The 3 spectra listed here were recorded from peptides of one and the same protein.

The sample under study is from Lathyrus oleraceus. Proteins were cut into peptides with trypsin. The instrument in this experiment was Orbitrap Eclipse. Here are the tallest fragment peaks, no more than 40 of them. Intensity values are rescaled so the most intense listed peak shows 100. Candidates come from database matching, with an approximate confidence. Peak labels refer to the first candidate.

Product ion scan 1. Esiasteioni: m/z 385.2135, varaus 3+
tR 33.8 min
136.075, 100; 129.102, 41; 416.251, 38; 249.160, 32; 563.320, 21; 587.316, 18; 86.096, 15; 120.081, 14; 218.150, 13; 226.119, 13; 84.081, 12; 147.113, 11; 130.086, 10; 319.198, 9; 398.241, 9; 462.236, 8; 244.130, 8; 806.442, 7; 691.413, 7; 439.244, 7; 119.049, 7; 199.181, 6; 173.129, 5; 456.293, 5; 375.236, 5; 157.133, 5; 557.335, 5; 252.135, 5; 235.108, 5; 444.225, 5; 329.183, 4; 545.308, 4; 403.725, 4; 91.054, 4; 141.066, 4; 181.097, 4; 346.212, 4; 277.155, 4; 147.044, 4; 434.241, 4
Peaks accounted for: 147.113 [y1]; 218.150 [y2]; 319.198 [y3]; 416.251 [y4]; 563.320 [y5]; 691.413 [y6]; 346.212 [y6^2]; 806.442 [y7]; 403.725 [y7^2]; 439.244 [y8^2]; 277.155 [b2]; 129.102 [y1-18]; 130.086 [y1-17]; 398.241 [y4-18]; 545.308 [y5-18]; 249.160 [a2]; 244.130 [internal DK]; 462.236 [internal ADKF]; 84.081 [immonium K-17]; 86.096 [immonium L/I]; 120.081 [immonium F]; 136.075 [immonium Y]
Candidates:
#1 YLADKFPTAK, 99%

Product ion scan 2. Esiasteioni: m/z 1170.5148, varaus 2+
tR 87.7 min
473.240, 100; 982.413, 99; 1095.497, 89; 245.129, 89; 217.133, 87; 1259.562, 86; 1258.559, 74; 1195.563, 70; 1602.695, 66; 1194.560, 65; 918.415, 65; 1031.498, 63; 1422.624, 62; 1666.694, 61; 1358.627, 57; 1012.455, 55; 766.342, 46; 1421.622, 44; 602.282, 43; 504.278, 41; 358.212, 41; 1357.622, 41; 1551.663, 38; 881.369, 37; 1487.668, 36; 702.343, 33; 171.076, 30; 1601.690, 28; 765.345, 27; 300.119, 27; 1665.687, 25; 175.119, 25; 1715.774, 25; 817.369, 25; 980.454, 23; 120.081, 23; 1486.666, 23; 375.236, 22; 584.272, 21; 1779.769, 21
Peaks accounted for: 175.119 [y1]; 375.236 [y3]; 504.278 [y4]; 766.342 [y6]; 881.369 [y7]; 982.413 [y8]; 1095.497 [y9]; 1258.559 [y10]; 1421.622 [y11]; 1665.687 [y13]; 1358.627 [b11]; 358.212 [y3-17]; 602.282 [y5-17]; 702.343 [y6-64]; 817.369 [y7-64]; 918.415 [y8-64]; 1031.498 [y9-64]; 1194.560 [y10-64]; 1357.622 [y11-64]; 1486.666 [y12-64]; 1601.690 [y13-64]; 171.076 [b2-18]; 300.119 [b3-18]; 473.240 [internal PFLD]; 765.345 [internal PFLDEY]; 120.081 [immonium F]; 1195.563 [y10-64+i]; 1259.562 [y10+i]; 1422.624 [y11+i]; 1487.668 [y12-64+i]
Candidates:
#1 STEPFLDEYYLTDM[+15.9949]DETVR, 99%

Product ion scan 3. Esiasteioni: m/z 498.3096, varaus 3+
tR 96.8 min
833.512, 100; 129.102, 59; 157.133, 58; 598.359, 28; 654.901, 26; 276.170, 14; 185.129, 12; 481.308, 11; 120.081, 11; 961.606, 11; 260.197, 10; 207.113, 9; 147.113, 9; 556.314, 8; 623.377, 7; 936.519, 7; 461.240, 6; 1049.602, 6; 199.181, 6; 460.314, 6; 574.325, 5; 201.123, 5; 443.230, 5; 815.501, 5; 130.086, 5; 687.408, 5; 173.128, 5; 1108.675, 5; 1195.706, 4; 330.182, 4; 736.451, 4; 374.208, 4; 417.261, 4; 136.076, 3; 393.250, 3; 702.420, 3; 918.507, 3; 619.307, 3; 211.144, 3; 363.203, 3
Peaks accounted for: 147.113 [y1]; 260.197 [y2]; 460.314 [y4]; 623.377 [y5]; 833.512 [y7]; 417.261 [y7^2]; 961.606 [y8]; 481.308 [y8^2]; 1108.675 [y9]; 1195.706 [y10]; 598.359 [y10^2]; 654.901 [y11^2]; 185.129 [b2]; 129.102 [y1-18]; 130.086 [y1-17]; 815.501 [y7-18]; 157.133 [a2]; 173.128 [internal IS-28]; 201.123 [internal IS]; 211.144 [internal PL]; 276.170 [internal FK]; 363.203 [internal SFK]; 374.208 [internal PLY]; 461.240 [internal PLYS]; 574.325 [internal PLYSI]; 687.408 [internal PLYSIL]; 120.081 [immonium F]; 136.076 [immonium Y]
Candidates:
#1 ALISFKPLYSILK, 99%

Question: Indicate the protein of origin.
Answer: Methyltransferase domain-containing protein (KIW84_073689, A0A9D4VQQ2, Pisum sativum).

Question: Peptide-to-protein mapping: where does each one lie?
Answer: ALISFKPLYSILK (73-85), YLADKFPTAK (215-224), STEPFLDEYYLTDMDETVR (328-346).

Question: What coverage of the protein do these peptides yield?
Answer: The protein has 371 residues and they cover 42 of them (11%).